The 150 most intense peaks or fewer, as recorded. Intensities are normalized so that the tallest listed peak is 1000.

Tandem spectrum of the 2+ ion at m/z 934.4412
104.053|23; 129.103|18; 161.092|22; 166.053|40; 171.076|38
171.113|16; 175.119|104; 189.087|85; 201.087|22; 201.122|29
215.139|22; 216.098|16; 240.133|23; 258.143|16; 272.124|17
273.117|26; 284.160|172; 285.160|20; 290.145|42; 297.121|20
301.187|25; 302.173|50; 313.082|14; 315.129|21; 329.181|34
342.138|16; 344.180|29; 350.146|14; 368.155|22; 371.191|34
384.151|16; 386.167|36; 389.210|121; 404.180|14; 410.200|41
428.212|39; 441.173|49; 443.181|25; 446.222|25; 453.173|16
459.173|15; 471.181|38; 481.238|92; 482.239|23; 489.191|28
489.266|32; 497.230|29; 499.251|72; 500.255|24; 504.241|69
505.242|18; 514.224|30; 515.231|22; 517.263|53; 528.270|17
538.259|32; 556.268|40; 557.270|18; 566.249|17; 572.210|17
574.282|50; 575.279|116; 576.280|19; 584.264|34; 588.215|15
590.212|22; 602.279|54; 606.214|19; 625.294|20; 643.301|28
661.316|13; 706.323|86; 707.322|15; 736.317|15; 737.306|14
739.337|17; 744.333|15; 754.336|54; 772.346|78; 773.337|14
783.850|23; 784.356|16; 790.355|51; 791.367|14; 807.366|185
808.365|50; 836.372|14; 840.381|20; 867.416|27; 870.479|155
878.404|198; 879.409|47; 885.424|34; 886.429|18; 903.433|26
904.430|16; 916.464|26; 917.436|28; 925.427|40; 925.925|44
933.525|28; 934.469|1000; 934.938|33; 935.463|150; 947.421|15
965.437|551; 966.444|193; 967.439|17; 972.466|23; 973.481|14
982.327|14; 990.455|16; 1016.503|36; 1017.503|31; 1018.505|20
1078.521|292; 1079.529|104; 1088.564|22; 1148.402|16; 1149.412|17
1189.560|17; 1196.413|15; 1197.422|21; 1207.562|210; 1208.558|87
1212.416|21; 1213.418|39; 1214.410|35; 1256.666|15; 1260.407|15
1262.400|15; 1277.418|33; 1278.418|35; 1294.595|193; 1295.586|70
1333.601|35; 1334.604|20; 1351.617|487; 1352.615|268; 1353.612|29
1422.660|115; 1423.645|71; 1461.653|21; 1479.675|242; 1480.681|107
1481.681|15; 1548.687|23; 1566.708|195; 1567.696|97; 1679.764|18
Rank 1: STLSGAGSEISATMADVDR
Confidence in the match: firm, 99%
PTMs: none; Elemental formula: C74H126N22O32S; Monoisotopic mass: 1866.8629 Da; Error: +2.6 ppm; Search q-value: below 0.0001; Precursor neutral mass: 1866.868 Da; Order not shown by the fragments: S1-T2
What each peak is: 965.437 (y9); 1351.617 (y13); 1078.521 (y10); 1352.615 (y13 iso1); 1479.675 (b16); 1207.562 (y11); 878.404 (y8); 1566.708 (y16); 1294.595 (y12); 966.444 (y9 iso1); 807.366 (y7); 284.160 (b3-H2O); 389.210 (b4); 575.279 (y5); 1422.660 (y14); 1480.681 (b16 iso1); 175.119 (y1); 1079.529 (y10 iso1); 1208.558 (y11 iso1); 706.323 (y6); 189.087 (b2); 772.346 (b9-H2O); 499.251 (b6-H2O); 504.241 (y4); 517.263 (b6); 790.355 (b9); 302.173 (b3); 808.365 (y7 iso1); 574.282 (b7); 879.409 (y8 iso1); 925.925 (parent-H2O(2+) iso1); 290.145 (y2); 556.268 (b7-H2O); 925.427 (parent-H2O(2+)); 428.212 (b5-H2O); 171.076 (b2-H2O); 1333.601 (y13-H2O); 371.191 (b4-H2O); 885.424 (b10-H2O); 329.181 (LSGA internal); 489.266 (a6); 1353.612 (y13 iso2); 201.122 (LS internal); 643.301 (b8-H2O); 273.117 (y2-NH3); 903.433 (b10); 446.222 (b5); 500.255 (b6-H2O iso1); 783.850 (y16(2+)); 1548.687 (y16-H2O); 972.466 (b11-H2O); 104.053 (immonium M); 240.133 (LSG-H2O internal); 215.139 (TL internal); 161.092 (a2); 1461.653 (b16-H2O); 1334.604 (y13-H2O iso1); 576.280 (y5 iso1); 505.242 (y4 iso1); 557.270 (b7-H2O iso1); 886.429 (b10-H2O iso1); 967.439 (y9 iso2); 1189.560 (y11-H2O); 216.098 (SGA internal); 258.143 (LSG internal); 904.430 (b10 iso1); 784.356 (y16(2+) iso1); 947.421 (y9-H2O); 707.322 (y6 iso1); 1481.681 (b16 iso2); 661.316 (b8)

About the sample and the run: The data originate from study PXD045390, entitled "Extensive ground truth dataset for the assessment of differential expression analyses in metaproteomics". Digestion: trypsin. The peptide ions were fragmented by HCD; the mass spectrometer was Orbitrap Exploris 480.